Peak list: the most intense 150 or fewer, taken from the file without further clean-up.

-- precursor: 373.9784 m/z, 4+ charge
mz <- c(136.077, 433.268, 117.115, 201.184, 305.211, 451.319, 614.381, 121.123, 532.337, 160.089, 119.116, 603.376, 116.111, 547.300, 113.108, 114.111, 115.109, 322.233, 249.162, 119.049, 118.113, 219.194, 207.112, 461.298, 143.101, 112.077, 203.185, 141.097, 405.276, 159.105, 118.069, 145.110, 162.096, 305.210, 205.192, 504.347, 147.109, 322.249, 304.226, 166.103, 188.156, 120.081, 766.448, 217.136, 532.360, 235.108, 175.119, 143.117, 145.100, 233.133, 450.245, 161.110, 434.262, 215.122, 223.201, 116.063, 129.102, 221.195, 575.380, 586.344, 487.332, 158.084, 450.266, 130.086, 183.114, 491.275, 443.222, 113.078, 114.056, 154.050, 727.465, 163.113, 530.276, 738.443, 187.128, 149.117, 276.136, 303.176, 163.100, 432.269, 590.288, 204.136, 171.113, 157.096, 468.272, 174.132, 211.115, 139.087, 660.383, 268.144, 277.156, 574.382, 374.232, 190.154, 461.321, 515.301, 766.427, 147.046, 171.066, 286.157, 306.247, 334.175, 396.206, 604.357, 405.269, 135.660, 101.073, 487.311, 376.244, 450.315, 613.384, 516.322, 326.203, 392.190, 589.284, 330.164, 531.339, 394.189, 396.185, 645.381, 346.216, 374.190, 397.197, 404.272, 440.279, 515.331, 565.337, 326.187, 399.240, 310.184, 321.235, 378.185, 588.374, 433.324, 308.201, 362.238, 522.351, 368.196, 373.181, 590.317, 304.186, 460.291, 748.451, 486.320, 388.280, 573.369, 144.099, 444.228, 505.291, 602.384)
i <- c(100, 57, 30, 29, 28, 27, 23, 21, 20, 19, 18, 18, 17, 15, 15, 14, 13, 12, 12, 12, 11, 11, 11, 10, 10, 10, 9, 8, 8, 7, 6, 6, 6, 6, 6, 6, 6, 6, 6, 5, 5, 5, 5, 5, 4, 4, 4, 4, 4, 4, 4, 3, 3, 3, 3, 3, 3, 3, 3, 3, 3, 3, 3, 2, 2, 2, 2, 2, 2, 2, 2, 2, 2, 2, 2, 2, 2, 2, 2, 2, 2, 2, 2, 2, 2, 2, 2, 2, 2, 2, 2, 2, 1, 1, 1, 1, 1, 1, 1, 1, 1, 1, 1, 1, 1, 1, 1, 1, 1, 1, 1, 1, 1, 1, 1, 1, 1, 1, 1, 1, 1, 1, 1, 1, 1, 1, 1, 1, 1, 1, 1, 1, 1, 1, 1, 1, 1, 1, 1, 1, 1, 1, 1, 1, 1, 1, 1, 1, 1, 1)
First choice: (itraq8)-QVAYIYK(itraq8)
Conf.: 99%
Modifications: an iTRAQ 8-plex tag on the N-terminus and an iTRAQ 8-plex tag on K7; Matched intensity: 54%; Bond coverage: 6 of 6; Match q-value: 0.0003; Protein match: Adenylyl cyclase-associated protein 1 (Cap1, P40124); Residues: 348-354; Protein's organism: Mus musculus; Precursor neutral mass: 1491.884 Da; Residues whose order the peaks leave open: none
Peak annotations: 113.108: reporter ion, 114.111: reporter ion, 115.109: reporter ion, 116.111: reporter ion, 117.115: reporter ion, 118.113: reporter ion, 119.116: reporter ion, 121.123: reporter ion, 136.077: immonium Y, 143.117: internal VA-28, 171.113: internal VA, 207.112: internal AY-28, 235.108: internal AY, 277.156: internal YI, 305.211: intact tag, 334.175: internal VAY, 405.276: a1, 433.268: b1, 451.319: y1, 504.347: a2, 532.337: b2, 575.380: a3, 586.344: b3-17, 603.376: b3, 614.381: y2, 727.465: y3, 738.443: a4, 766.448: b4

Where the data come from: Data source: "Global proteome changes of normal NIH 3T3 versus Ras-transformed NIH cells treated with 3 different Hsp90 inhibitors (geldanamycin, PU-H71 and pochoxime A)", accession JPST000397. Sample origin: Mus musculus. Sample conditions: material: cultured fibroblast cells; time: 24 h treatment; medium: DMEM with 10% fetal bovine serum; mixed in run: normal NIH-3T3 and Ras-transformed NIH-3T3 cells treated with vehicle (DMSO), geldanamycin, PU-H71 or pochoxime A. The digestion used trypsin. Instrument | TripleTOF 5600.